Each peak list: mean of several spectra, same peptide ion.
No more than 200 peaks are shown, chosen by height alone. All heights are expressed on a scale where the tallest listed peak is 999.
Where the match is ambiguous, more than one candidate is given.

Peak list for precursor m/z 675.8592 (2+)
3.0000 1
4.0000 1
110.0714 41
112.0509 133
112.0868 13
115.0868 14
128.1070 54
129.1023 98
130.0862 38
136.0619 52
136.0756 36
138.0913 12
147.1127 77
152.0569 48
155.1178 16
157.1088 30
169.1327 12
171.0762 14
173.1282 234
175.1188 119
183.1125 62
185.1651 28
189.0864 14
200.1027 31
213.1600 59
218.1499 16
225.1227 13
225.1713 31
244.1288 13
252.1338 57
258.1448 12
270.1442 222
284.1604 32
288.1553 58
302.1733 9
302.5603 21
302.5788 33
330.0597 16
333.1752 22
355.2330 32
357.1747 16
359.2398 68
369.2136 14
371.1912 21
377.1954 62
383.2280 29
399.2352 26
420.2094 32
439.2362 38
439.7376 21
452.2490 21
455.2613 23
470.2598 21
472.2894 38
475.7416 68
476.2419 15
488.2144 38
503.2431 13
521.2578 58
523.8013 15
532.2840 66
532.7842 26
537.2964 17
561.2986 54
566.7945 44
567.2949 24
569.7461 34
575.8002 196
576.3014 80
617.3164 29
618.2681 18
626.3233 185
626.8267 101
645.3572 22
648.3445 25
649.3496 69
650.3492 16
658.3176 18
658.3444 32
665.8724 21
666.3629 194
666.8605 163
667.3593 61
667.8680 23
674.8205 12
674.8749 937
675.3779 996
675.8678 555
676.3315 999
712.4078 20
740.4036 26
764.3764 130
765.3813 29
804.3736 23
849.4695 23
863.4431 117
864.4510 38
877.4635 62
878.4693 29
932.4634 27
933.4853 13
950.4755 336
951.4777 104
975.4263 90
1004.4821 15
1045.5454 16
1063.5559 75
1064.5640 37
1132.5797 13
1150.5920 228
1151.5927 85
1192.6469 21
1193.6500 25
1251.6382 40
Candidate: VTSLSVDKTSGEK 0.99
Modifications: none; Protein: Large ribosomal subunit protein bL32 (rpmF, P0A7N4); Position in protein: 25-37; Protein's organism: Escherichia coli; Order not shown by the fragments: G11-E12
Explained peaks: y1 +K 147.1127, y3 +GE 333.1752, y4 +S 420.2094, y5 +T 521.2578, y6 +K 649.3496, y7 +D 764.3764, y8 +V 863.4431, y9 +S 950.4755, y9(2+) 475.7416, y10 +L 1063.5559, y10(2+) 532.2840, y11 +S 1150.5920, y11(2+) 575.8002, y12 +T 1251.6382, y12(2+) 626.3233, b3 +VTS 288.1553, y1-18 129.1023, y1-17 130.0862, y2-18 258.1448, y5-18 503.2431, y9-18 932.4634, y10-18 1045.5454, y11-18 1132.5797, y11-18(2+) 566.7945, y12-18(2+) 617.3164, b2-18 183.1125, b3-18 270.1442, b4-18 383.2280, b5-18 470.2598, a2 173.1282, int. TS-18 171.0762, int. TS 189.0864, int. DK 244.1288, int. TSL-18 284.1604, int. TSL 302.1733, y9(2+) iso1 476.2419, y10(2+) iso1 532.7842, y11-18(2+) iso1 567.2949, y11(2+) iso1 576.3014, y12(2+) iso1 626.8267, y6 iso1 650.3492, y7 iso1 765.3813, y8 iso1 864.4510, y9 iso1 951.4777, y10 iso1 1064.5640, y11 iso1 1151.5927

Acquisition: Species sampled: Escherichia coli. Fragmentation was done with HCD.